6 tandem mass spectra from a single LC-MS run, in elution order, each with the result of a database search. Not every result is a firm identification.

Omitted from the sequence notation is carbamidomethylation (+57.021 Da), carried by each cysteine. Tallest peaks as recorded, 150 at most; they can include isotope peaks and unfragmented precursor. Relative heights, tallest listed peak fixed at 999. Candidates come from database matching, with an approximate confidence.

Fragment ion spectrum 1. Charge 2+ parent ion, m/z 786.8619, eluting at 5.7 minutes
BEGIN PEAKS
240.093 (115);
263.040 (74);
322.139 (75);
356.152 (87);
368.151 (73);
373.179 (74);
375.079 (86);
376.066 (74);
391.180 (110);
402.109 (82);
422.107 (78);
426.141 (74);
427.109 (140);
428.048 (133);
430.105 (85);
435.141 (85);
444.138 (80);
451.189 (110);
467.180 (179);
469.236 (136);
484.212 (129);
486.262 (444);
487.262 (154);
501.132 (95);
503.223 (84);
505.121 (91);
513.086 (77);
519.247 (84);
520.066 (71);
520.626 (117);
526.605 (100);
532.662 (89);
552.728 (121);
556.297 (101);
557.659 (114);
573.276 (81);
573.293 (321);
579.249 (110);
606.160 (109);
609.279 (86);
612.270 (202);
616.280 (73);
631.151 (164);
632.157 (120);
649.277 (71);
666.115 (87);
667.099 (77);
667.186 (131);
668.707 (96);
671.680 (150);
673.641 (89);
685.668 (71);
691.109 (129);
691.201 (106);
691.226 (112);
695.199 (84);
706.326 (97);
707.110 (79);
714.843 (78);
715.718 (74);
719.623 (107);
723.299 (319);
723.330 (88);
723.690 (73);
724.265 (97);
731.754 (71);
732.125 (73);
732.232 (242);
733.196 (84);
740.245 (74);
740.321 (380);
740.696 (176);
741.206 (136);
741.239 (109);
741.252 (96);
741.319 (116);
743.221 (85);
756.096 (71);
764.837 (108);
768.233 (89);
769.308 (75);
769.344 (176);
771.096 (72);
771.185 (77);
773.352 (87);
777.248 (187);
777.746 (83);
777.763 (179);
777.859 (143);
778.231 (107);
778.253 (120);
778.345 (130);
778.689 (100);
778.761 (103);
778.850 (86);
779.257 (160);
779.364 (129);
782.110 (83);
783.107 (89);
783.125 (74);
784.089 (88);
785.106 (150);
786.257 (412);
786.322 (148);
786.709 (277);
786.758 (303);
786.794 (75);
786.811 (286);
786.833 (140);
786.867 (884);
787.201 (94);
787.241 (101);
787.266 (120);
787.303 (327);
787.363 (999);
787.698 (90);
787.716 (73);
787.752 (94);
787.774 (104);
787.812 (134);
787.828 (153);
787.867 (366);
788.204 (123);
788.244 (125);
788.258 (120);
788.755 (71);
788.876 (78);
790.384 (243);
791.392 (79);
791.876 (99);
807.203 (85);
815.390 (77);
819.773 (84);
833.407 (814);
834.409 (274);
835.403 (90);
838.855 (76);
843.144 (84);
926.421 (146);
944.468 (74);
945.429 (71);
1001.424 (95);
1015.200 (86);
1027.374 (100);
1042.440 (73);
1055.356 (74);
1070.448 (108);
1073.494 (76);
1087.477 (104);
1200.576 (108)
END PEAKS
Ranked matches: {"GSQT[Dehydrated]QQQPYSPQNK": "70%", "GS[Dehydrated]QTQQQPYSPQNK": "10%"}
Same sequence; the site is what is uncertain.
Neutral mass: 1571.709 Da
Fragment ions under the best match:
356.152: b4
467.180: b5-NH3
469.236: y4-NH3
484.212: b5
486.262: y4
487.262: y4 iso1
573.293: y5
612.270: b6
706.326: y12-NH3++
714.843: y12++
723.299: b7-NH3
740.321: b7
777.859: p-H2O++
778.345: p-NH3++
778.850: p-NH3++ iso1
786.867: p++
815.390: y7-H2O
833.407: y7
834.409: y7 iso1
1070.448: b10-NH3
1087.477: b10
1200.576: y10-NH3

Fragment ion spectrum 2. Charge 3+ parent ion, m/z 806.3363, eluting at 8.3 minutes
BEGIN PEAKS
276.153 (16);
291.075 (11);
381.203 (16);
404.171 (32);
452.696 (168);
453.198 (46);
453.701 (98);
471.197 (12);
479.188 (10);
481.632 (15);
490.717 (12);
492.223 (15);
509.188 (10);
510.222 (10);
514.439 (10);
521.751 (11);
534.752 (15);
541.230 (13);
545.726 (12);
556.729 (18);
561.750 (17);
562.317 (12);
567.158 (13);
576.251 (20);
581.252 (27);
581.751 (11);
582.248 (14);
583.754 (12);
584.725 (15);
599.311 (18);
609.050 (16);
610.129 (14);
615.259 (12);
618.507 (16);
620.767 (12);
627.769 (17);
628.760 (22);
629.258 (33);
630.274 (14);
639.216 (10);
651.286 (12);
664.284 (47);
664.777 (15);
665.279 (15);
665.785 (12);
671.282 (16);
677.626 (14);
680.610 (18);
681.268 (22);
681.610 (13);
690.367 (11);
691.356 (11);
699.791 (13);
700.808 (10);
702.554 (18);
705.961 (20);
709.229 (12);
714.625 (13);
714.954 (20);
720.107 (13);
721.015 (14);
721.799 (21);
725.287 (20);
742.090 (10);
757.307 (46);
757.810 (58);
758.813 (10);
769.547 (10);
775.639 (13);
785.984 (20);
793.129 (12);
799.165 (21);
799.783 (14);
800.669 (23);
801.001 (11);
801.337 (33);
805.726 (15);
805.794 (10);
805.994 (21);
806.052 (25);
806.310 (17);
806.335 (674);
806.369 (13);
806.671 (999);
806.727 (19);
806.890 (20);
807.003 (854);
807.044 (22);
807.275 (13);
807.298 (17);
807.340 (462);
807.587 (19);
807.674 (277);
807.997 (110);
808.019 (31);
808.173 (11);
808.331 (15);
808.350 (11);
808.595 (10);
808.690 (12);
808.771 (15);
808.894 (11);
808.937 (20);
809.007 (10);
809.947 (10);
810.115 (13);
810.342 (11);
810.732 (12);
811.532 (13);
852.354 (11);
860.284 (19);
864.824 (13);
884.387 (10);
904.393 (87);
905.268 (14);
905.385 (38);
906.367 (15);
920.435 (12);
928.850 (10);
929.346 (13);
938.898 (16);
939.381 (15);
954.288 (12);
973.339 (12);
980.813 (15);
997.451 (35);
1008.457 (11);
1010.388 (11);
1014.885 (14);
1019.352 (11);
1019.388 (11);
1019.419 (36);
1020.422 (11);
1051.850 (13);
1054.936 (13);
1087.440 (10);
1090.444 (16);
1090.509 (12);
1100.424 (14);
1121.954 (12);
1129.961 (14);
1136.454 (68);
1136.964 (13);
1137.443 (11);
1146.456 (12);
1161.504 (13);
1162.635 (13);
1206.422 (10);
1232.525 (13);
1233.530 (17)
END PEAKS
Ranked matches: {"YETTLEKCCAAADPHECYAK": "90%"}
Monoisotopic mass: 2416.0134 Da
Precursor error: -10.9 ppm
Neutral mass: 2415.987 Da
Residues the ladder does not order: Y1-L5, E6-C9, H15-E16, A19-K20
Fragment ions:
381.203: y3
404.171: y6++
452.696: y7++
453.198: y7++ iso1
541.230: y4
545.726: y9++
581.252: y10++
581.751: y10++ iso1
582.248: y10++ iso2
584.725: b9-NH3++
628.760: b10++
629.258: b10++ iso1
664.284: b11++
699.791: b12++
757.307: b13++
757.810: b13++ iso1
800.669: p-NH3+++
801.001: p-NH3+++ iso1
806.335: p+++
806.671: p+++ iso1
807.003: p+++ iso2
904.393: y7
905.385: y15++
938.898: b16++
1010.388: b17-NH3++
1019.419: y8
1020.422: y8 iso1
1090.444: y9
1100.424: b18++
1161.504: y10
1232.525: y11
1233.530: y11 iso1

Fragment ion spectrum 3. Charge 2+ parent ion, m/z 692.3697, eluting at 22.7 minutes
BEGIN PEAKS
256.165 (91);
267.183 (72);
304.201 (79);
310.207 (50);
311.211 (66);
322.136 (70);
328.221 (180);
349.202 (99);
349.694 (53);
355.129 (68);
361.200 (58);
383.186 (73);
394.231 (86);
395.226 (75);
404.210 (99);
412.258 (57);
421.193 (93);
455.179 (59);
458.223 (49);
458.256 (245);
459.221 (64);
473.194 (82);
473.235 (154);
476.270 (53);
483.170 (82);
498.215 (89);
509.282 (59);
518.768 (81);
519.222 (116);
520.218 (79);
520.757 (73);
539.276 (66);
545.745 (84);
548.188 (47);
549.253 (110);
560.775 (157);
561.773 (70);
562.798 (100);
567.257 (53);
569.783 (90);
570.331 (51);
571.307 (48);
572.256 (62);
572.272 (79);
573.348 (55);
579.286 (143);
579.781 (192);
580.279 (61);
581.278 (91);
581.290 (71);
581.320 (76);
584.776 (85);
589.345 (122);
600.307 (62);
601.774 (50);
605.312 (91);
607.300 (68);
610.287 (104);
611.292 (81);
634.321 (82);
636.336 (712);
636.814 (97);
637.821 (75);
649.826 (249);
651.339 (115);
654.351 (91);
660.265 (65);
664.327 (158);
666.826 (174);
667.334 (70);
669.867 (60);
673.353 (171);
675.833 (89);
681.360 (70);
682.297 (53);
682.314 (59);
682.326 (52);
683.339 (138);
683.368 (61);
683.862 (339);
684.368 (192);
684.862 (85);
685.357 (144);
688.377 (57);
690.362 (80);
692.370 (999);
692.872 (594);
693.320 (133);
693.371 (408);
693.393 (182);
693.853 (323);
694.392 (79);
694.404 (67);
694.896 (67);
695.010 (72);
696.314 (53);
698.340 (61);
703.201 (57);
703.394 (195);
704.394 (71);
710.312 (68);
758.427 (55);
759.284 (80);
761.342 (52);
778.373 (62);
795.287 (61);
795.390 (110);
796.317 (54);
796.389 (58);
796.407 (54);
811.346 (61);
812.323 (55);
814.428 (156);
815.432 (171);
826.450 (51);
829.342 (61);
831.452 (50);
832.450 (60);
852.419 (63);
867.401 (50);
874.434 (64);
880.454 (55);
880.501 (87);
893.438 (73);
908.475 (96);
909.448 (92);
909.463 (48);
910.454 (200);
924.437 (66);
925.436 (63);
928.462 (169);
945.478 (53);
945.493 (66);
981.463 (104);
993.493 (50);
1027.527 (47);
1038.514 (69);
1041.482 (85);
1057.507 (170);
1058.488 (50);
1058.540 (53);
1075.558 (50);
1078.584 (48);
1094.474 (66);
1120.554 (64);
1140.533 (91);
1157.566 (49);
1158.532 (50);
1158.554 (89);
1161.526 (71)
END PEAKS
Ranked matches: {"LLTE[Dehydrated]NQNLETVK": "70%", "LLT[Dehydrated]ENQNLETVK": "20%"}
Same sequence; the site is what is uncertain.
Neutral mass: 1382.725 Da
Fragment ions under the best match:
310.207: b3-H2O
328.221: b3
458.223: internal NLET
458.256: y4-H2O
476.270: y4
579.286: y10++
589.345: y5
664.327: b6-NH3
681.360: b6
683.368: p-H2O++
683.862: p-NH3++
684.368: p-NH3++ iso1
692.370: p++
692.872: p++ iso1
693.371: p++ iso2
703.394: y6
704.394: y6 iso1
778.373: b7-NH3
795.390: b7
796.389: b7 iso1
814.428: y7-NH3
831.452: y7
908.475: b8
928.462: y8-NH3
945.493: y8
1038.514: y9-H2O
1120.554: b10-H2O
1140.533: y10-NH3
1157.566: y10

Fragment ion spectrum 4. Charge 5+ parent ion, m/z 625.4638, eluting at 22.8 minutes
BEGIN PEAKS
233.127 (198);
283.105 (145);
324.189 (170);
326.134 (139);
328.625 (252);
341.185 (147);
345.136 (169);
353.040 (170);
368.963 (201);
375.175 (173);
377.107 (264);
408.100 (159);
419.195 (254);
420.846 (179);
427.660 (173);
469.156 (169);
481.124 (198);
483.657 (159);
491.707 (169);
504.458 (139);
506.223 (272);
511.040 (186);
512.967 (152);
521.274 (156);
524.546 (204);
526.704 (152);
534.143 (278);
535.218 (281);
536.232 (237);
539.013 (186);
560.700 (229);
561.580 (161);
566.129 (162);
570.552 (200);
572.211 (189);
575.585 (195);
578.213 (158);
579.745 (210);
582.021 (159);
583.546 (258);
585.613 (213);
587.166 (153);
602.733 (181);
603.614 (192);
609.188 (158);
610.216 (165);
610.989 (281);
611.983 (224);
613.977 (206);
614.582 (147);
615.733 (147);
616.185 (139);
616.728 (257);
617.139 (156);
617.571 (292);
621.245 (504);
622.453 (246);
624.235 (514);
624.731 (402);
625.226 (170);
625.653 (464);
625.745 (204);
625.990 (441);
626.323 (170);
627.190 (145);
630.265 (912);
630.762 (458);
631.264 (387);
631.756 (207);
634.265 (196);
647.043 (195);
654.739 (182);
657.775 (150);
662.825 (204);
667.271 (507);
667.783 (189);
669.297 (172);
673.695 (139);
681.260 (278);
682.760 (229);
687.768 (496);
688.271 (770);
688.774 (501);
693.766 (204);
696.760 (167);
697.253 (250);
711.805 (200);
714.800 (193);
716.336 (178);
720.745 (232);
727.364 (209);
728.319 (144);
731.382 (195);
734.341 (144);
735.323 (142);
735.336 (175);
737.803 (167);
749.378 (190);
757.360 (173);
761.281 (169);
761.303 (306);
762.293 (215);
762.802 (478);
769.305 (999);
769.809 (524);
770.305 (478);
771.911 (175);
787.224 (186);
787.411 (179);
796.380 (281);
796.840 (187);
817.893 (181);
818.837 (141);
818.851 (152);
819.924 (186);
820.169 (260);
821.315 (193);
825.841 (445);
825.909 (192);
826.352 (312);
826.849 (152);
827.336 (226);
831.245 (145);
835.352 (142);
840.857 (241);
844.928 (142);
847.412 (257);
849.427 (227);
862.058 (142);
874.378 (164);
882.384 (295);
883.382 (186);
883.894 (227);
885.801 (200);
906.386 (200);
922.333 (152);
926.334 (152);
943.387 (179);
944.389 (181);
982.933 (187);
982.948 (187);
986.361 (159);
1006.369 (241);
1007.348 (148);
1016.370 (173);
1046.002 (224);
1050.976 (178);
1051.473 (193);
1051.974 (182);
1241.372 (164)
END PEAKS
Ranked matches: {"CTDYSCVHHSILLYDCRPEESCHGK": "90%"}
Monoisotopic mass: 3122.3103 Da
Precursor error: -8.9 ppm
Neutral mass: 3122.283 Da
Residues the ladder does not order: C1-D3, V7-H8, H9-I11, C16-R17, P18-C22, H23-K25
Fragment ions:
341.185: y3
377.107: b3
609.188: b5-H2O
621.245: y10-H2O++
627.190: b5
630.265: y10++
630.762: y10++ iso1
631.264: y10++ iso2
687.768: y11++
688.271: y11++ iso1
688.774: y11++ iso2
769.305: y12++
769.809: y12++ iso1
770.305: y12++ iso2
787.224: b6
825.841: y13++
862.058: y21+++
882.384: y14++
943.387: y8
944.389: y8 iso1
1050.976: y17++
1051.473: y17++ iso1
1051.974: y17++ iso2

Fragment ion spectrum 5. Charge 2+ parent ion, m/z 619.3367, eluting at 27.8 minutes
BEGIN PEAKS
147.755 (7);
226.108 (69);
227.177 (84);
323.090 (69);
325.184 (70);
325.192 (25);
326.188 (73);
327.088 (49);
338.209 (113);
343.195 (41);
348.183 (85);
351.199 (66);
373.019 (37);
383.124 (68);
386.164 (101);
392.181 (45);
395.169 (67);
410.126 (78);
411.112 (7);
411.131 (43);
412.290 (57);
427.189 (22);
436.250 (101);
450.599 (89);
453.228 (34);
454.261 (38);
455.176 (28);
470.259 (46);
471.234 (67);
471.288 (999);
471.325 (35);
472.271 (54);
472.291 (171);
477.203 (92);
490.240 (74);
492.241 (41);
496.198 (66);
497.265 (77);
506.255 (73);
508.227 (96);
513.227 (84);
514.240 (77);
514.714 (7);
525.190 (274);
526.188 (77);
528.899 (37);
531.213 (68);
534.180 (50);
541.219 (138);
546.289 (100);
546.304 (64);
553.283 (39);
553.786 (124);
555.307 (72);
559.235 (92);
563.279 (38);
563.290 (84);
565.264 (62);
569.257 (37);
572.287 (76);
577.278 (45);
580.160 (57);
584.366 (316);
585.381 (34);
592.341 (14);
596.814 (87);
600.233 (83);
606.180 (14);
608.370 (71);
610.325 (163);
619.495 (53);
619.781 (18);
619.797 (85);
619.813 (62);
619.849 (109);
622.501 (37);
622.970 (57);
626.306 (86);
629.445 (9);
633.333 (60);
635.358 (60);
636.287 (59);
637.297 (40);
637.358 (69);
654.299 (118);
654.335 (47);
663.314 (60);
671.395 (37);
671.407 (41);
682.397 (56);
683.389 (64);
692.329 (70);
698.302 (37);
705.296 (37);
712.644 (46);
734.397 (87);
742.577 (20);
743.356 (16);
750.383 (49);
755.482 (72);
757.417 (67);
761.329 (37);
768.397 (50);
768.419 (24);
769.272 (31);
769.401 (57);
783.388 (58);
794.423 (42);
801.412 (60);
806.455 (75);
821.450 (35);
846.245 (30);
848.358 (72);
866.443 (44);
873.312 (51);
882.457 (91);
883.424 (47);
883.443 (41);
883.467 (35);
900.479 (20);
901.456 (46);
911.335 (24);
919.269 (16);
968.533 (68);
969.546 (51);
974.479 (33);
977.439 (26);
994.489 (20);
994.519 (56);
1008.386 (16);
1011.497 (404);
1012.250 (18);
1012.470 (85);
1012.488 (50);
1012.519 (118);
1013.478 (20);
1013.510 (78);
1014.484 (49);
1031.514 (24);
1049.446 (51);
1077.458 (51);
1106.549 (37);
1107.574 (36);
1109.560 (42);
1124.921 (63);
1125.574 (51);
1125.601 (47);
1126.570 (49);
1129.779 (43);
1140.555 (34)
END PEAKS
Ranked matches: {"ILED[Dehydrated]NSIPQVK": "40%", "ILE[Dehydrated]DNSIPQVK": "35%", "ILEDNS[Dehydrated]IPQVK": "10%"}
Same sequence; the site is what is uncertain.
Neutral mass: 1236.659 Da
Fragment ions under the best match:
227.177: b2
325.184: internal PQV
338.209: b3-H2O
453.228: b4
454.261: y4-NH3
471.288: y4
472.291: y4 iso1
506.255: y9++
553.786: y10-H2O++
584.366: y5
610.325: p-H2O++
626.306: a6
636.287: b6-H2O
654.299: b6
671.407: y6
768.419: y7-NH3
882.457: y8
883.467: y8 iso1
974.479: b9-H2O
994.489: y9-NH3
1011.497: y9
1107.574: y10-NH3

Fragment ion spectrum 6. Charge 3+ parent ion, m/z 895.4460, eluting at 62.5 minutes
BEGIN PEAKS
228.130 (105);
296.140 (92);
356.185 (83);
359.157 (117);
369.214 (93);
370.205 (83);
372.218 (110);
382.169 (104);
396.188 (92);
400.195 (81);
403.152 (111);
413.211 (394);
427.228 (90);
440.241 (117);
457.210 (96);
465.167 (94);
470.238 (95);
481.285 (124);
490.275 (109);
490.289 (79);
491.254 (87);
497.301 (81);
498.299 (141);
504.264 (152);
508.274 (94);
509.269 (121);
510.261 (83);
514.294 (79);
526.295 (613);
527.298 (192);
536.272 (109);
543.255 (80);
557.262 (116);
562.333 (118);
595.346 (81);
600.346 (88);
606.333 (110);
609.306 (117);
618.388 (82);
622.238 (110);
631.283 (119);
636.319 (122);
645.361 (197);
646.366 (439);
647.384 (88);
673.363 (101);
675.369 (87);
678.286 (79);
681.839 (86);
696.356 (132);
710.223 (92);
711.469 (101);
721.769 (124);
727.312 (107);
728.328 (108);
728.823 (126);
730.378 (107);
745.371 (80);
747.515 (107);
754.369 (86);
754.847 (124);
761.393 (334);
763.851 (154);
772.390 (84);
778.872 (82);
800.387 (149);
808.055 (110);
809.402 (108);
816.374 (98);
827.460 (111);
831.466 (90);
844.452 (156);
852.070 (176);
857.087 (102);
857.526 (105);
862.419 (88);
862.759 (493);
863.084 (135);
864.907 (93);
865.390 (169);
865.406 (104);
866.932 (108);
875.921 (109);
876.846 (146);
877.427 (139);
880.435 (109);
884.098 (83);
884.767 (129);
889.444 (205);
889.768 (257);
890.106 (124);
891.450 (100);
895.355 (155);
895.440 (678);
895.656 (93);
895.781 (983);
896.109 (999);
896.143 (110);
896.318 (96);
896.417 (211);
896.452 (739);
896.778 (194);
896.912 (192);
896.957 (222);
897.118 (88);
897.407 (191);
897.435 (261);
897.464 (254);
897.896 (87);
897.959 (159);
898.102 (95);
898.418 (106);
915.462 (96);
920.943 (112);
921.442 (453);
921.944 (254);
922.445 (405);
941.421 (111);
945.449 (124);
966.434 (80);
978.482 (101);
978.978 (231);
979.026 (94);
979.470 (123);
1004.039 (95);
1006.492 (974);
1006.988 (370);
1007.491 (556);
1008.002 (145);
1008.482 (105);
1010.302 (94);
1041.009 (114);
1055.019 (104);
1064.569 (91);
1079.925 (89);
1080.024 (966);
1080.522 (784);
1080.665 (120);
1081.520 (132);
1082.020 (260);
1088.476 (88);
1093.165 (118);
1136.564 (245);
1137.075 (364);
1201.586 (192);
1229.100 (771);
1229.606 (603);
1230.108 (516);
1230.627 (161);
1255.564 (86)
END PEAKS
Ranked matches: {"VQGQLFGILTTAAQ[Deamidated]EGGHNDGVETIK": "50%", "VQGQLFGILTTAAQEGGHN[Deamidated]DGVETIK": "30%"}
Same sequence; the site is what is uncertain.
Neutral mass: 2683.316 Da
Fragment ions under the best match:
228.130: b2
396.188: b4-NH3
413.211: b4
427.228: internal QGQL
490.289: y4
498.299: a5
508.274: b5-H2O
509.269: b5-NH3
526.295: b5
527.298: b5 iso1
645.361: a6
646.366: y6
673.363: b6
728.328: y14++
728.823: y14++ iso1
730.378: b7
754.847: y15-H2O++
761.393: y7
763.851: y15++
862.419: y25+++
864.907: y17++
865.406: y17++ iso1
889.444: p-H2O+++
889.768: p-NH3+++
890.106: p-NH3+++ iso1
921.442: y18++
921.944: y18++ iso1
922.445: y18++ iso2
1006.492: y20++
1006.988: y20++ iso1
1007.491: y20++ iso2
1080.024: y21++
1080.522: y21++ iso1
1136.564: y22++
1137.075: y22++ iso1
1229.100: y24++
1229.606: y24++ iso1
1230.108: y24++ iso2
1255.564: y12

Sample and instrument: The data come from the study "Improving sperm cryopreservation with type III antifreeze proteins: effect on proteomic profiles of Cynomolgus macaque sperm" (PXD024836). For digestion, trypsin was used. Measurements were performed with timsTOF Pro as the instrument.